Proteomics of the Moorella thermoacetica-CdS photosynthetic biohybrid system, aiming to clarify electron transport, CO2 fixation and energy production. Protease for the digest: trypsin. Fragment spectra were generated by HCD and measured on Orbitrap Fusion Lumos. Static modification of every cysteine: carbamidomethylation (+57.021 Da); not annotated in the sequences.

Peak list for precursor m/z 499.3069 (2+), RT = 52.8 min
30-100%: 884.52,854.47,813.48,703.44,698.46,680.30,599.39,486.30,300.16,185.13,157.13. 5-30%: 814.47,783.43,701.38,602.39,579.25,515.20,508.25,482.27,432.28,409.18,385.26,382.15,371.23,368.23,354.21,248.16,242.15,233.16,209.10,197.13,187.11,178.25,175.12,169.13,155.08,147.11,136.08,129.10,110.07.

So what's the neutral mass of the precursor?
Mass (neutral) 996.599 Da, computed as (m/z − 1.00728) × 2.

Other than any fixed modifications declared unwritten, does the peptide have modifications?
No modifications to list.

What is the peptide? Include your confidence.
* LADVITPLR, probability 99%

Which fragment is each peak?
157.13 = a2; 175.12 = y1; 185.13 = b2; 300.16 = b3; 368.23 = y3-NH3; 385.26 = y3; 486.30 = y4; 599.39 = y5; 698.46 = y6; 813.48 = y7; 884.52 = y8

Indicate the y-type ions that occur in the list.
y1, y3, y4, y5, y6, y7 and y8.

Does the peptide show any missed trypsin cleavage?
Zero.

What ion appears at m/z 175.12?
m/z 175.12 corresponds to y1, i.e. the last residue (R), charge 1+.

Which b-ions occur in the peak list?
b2 and b3.